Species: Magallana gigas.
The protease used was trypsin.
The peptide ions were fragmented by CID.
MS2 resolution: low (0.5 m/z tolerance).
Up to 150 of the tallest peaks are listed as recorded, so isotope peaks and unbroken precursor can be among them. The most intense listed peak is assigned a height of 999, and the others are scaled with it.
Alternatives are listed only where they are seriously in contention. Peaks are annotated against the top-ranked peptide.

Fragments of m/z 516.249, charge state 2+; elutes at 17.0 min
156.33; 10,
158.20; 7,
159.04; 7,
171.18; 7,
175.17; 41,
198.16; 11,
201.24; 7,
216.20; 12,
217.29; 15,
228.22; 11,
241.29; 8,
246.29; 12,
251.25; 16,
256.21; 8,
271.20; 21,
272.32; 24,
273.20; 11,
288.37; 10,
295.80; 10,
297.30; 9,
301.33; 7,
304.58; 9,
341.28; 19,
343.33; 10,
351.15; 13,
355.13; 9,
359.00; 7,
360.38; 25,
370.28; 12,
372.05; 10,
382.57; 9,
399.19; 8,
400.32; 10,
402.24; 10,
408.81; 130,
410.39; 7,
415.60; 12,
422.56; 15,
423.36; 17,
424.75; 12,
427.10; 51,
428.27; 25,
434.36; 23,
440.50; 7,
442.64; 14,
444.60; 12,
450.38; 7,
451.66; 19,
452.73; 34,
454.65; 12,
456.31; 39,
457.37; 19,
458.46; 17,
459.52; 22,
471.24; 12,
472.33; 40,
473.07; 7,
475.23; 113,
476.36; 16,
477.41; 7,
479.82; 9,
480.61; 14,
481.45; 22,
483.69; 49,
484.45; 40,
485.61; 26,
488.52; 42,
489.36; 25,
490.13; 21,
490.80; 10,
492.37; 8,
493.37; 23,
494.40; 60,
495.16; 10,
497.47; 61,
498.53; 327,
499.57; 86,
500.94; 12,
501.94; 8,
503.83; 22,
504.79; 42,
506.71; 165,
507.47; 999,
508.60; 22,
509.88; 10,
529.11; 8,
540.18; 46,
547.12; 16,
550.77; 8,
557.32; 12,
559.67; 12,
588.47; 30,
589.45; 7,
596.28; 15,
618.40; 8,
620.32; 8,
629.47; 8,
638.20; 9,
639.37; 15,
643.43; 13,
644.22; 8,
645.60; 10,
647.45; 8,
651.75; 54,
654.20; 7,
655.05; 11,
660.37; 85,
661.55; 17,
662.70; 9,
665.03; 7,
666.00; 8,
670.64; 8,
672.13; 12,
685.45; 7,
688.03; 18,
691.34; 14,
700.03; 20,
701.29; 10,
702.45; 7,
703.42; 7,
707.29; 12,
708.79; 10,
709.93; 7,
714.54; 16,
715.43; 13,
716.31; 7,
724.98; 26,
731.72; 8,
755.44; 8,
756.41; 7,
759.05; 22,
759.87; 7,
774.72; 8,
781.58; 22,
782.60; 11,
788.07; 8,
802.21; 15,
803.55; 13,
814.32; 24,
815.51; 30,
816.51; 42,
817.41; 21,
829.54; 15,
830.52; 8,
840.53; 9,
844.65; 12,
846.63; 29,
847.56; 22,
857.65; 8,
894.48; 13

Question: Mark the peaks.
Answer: 175.17: y1 | 475.23: y4 | 588.47: y5 | 816.51: y7 | 408.81: y7^2 | 507.47: parent-18^2 | 476.36: y4 13C | 589.45: y5 13C | 817.41: y7 13C

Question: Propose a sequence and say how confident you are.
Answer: QSPMLDNAR, near certain

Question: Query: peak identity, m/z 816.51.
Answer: m/z 816.51 is y7: the last 7 residues (PMLDNAR), charge 1+.

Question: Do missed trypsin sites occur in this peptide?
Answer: No missed sites.

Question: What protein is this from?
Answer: Cadherin domain-containing protein (A0A8W8I323), residues 2281 to 2289.